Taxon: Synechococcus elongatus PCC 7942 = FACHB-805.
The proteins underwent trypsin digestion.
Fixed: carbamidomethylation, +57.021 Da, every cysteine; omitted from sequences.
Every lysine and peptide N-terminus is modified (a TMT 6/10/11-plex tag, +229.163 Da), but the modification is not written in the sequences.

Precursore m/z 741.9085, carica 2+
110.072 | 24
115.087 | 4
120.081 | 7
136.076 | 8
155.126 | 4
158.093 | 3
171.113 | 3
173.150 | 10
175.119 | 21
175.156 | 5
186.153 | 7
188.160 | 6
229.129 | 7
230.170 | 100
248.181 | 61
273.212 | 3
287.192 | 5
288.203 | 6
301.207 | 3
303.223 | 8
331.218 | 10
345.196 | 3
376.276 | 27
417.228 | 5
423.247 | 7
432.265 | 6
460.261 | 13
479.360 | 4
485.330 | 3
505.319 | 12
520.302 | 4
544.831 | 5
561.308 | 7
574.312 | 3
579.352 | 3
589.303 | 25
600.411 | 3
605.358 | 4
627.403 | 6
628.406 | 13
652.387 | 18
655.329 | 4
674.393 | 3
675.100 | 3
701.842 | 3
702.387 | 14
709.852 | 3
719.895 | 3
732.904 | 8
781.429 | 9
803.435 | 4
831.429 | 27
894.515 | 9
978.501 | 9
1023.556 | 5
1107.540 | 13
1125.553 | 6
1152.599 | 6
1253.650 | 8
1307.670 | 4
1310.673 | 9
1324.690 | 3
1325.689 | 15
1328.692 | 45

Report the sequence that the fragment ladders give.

With a charge of 2+, the precursor at m/z 741.9085 amounts to 1481.802 Da as a neutral molecule.

Series: y; read from: C-terminus; start: water plus a proton (19.018):
y1 376.276: +357.258 = K(+229.16)
y2 505.319: +129.043 = E
y3 652.387: +147.068 = F
y4 781.429: +129.042 = E
y5 894.515: +113.086 = L/I
y6 1023.556: +129.041 = E
y7 1152.599: +129.043 = E
Gap from the last y ion to MH+: 330.21 = T with the terminal +229.16

b series, read from the N-terminus, starting from a proton (1.007):
b1 331.218: +330.211 = T with the terminal +229.16
b2 460.261: +129.043 = E
b3 589.303: +129.042 = E
b4 702.387: +113.084 = L/I
b5 831.429: +129.042 = E
b6 978.501: +147.072 = F
b7 1107.540: +129.039 = E
Delta mass, final b ion to full peptide (MH+ minus water): 357.26 = K(+229.16)

The spectrum matches TEELEFEK, whose calculated mass is 1481.802 Da. Telling L from I takes more than these masses.

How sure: very strong, 99%
Peak assignments: {"y1 +K": 376.276, "y2 +E": 505.319, "y3 +F": 652.387, "y4 +E": 781.429, "y5 +L": 894.515, "y6 +E": 1023.556, "y7 +E": 1152.599, "b1 +T": 331.218, "b2 +E": 460.261, "b3 +E": 589.303, "b4 +L": 702.387, "b5 +E": 831.429, "b6 +F": 978.501, "b7 +E": 1107.540, "a1": 303.223, "a2": 432.265, "a3": 561.308, "a4": 674.393, "a5": 803.435, "precursor-H2O++": 732.904, "Imm-F": 120.081, "whole tag": 230.170}